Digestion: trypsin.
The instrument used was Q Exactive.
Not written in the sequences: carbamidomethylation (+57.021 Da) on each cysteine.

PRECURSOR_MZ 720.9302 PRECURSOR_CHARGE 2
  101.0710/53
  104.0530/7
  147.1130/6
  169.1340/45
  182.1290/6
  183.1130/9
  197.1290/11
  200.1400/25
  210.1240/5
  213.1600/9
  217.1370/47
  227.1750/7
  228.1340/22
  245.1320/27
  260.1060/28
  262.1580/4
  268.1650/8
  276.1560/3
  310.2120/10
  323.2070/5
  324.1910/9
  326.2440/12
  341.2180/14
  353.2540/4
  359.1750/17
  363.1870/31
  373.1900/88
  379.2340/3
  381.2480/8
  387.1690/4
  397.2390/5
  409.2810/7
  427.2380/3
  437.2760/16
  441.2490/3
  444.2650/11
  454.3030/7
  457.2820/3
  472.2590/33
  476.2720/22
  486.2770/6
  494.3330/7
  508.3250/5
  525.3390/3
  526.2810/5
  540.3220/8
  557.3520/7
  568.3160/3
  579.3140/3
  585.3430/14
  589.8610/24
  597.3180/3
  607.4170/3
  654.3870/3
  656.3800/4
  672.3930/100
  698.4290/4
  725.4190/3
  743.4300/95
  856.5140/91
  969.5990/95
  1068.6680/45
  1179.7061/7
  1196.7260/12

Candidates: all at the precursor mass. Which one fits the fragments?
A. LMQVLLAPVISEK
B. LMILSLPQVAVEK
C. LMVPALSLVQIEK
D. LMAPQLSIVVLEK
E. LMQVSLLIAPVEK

Candidate A.

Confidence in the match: very high, 99%
Annotation: Imm-Q = 101.0710 | Imm-M = 104.0530 | y1+ = 147.1130 | internal-PV-CO = 169.1340 | internal-PV = 197.1290 | internal-QV-CO = 200.1400 | internal-VL = 213.1600 | a2+ = 217.1370 | internal-LL = 227.1750 | internal-QV = 228.1340 | b2+ = 245.1320 | internal-MQ = 260.1060 | internal-APV = 268.1650 | y2+ = 276.1560 | internal-PVI = 310.2120 | internal-VLL = 326.2440 | internal-QVL = 341.2180 | internal-MQV = 359.1750 | y3+ = 363.1870 | b3+ = 373.1900 | internal-LAPV = 381.2480 | a4+ = 444.2650 | internal-QVLL = 454.3030 | b4+ = 472.2590 | y4+ = 476.2720 | a5+ = 557.3520 | b5-NH3+ = 568.3160 | b5+ = 585.3430 | y11-H2O++ = 589.8610 | y6-H2O+ = 654.3870 | y6+ = 672.3930 | b6+ = 698.4290 | y7-H2O+ = 725.4190 | y7+ = 743.4300 | y8+ = 856.5140 | y9+ = 969.5990 | y10+ = 1068.6680 | y11-NH3+ = 1179.7061 | y11+ = 1196.7260